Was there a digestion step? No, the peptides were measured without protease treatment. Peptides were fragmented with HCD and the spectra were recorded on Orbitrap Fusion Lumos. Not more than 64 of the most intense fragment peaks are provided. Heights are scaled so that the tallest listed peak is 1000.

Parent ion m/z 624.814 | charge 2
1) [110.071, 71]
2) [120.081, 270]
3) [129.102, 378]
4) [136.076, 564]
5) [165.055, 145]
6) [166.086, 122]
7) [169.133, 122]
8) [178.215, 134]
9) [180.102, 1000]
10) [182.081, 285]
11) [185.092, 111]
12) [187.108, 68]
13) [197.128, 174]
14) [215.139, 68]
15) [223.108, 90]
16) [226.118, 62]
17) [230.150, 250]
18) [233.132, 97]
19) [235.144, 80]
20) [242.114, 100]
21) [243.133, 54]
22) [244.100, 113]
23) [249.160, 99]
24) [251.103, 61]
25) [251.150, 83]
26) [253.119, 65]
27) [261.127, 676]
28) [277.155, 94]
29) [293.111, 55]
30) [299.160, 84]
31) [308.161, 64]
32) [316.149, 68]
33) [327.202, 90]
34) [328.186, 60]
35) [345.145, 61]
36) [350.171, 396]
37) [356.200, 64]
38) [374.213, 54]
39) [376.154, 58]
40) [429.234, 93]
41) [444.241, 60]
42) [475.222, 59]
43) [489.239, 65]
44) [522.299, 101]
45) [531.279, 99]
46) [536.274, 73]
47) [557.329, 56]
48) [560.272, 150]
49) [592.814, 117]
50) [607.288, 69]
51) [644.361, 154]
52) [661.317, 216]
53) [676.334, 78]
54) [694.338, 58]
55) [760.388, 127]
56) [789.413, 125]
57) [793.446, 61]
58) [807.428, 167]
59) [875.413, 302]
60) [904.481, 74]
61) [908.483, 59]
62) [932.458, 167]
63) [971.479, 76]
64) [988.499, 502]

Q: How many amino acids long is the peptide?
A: It contains 10 residues.

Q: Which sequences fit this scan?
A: LM[+15.9949]IDVTKSYY - 99%

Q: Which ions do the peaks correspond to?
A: b2 (261.127) | imm Y (136.076) | y8 (988.499) | y7 (875.413) | y1 (182.081) | y5 (661.317) | b2-CH4SO (197.128) | y4 (560.272) | y6 (760.388) | prec-CH4SO^2 (592.814) | a2 (233.132) | int(IDVT) (429.234) | y8-NH3 (971.479) | b8 (904.481) | int(DVT) (316.149) | b4 (489.239) | b3-H2O (356.200) | y2 (345.145) | int(IDV) (328.186) | int(M[+15.9949]IDV) (475.222) | int(M[+15.9949]ID) (376.154) | b3 (374.213)

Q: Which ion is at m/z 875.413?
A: The signal at m/z 875.413 is annotated y7: the last 7 residues (DVTKSYY), charge 1+.

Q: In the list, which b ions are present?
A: b2, b3, b4 and b8.

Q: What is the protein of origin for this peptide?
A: Dynactin subunit 5 (DCTN5, Q9BTE1), residues 164 to 173.

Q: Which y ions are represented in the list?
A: y1, y2, y4, y5, y6, y7 and y8.